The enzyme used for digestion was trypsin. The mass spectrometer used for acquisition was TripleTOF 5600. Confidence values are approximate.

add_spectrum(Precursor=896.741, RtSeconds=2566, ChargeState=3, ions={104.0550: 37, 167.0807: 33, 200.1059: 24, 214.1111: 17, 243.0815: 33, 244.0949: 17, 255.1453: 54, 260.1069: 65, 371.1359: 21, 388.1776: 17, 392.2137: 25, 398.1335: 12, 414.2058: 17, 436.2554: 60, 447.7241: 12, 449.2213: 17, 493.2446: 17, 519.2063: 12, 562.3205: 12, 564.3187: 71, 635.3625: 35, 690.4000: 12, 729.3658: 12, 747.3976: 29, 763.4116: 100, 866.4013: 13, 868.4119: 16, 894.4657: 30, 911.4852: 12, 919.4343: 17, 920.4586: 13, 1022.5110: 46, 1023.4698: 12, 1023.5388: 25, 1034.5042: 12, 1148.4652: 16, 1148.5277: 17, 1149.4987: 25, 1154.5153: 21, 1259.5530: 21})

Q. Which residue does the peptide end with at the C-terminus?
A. V = valine.

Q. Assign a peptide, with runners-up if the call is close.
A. (itraq8)-MQAQMQMQMQGGDGDGGALGHHV
Confidence: very high

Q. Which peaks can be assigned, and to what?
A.
mz,ion
255.15,y2
392.21,y3
449.22,y4
562.32,y5
747.40,y8
919.43,y10
1148.53,y13
436.26,b1
564.32,b2
635.36,b3
763.41,b4
894.47,b5
1022.51,b6
1259.55,y14-NH3
200.11,int QA
260.11,int QM
519.21,int QMQM
104.06,imm M

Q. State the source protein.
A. Septin-2 (SEPTIN2, Q15019), residues 339 to 361.